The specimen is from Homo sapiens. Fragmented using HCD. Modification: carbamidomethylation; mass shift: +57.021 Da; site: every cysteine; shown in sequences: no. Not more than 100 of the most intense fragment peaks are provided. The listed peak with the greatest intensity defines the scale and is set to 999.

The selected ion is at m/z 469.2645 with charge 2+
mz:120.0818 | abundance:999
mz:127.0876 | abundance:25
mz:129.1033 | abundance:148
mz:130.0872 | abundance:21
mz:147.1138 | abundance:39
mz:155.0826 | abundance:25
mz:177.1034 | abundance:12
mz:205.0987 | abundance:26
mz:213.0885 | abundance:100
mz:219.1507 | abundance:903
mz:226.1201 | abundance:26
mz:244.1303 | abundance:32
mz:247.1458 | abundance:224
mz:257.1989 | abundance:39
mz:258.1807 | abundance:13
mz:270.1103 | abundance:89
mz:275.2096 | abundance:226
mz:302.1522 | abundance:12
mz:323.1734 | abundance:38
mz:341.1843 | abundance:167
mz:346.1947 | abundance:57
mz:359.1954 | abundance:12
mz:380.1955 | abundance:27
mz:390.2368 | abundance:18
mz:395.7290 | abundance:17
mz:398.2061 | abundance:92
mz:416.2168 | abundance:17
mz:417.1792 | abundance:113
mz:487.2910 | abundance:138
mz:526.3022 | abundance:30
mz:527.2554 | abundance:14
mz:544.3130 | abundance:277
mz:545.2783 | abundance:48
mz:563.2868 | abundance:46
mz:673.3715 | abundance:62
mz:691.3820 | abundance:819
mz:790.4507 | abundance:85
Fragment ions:
Imm-F	120.0818
internal GP-CO	127.0876
y1-H2O+	129.1033
y1-NH3+	130.0872
y1+	147.1138
internal GP	155.0826
internal FG-CO	177.1034
internal FG	205.0987
internal PD	213.0885
a2+	219.1507
internal DK	244.1303
b2+	247.1458
y2-H2O+	257.1989
y2-NH3+	258.1807
internal GPD	270.1103
y2+	275.2096
internal FGP	302.1522
internal PDK	341.1843
y6++	346.1947
y3+	390.2368
y7++	395.7290
internal GPDK	398.2061
internal FGPD	417.1792
y4+	487.2910
y5-H2O+	526.3022
y5+	544.3130
y6-H2O+	673.3715
y6+	691.3820
y7+	790.4507
Candidate: FVFGPDKK (0.99)
Molecular formula: C46H68N10O11
Theoretical neutral mass: 936.5069 Da
Precursor mass error: +8.0 ppm
Bond coverage: 7 of 7
Organism: Homo sapiens
Order not shown by the fragments: none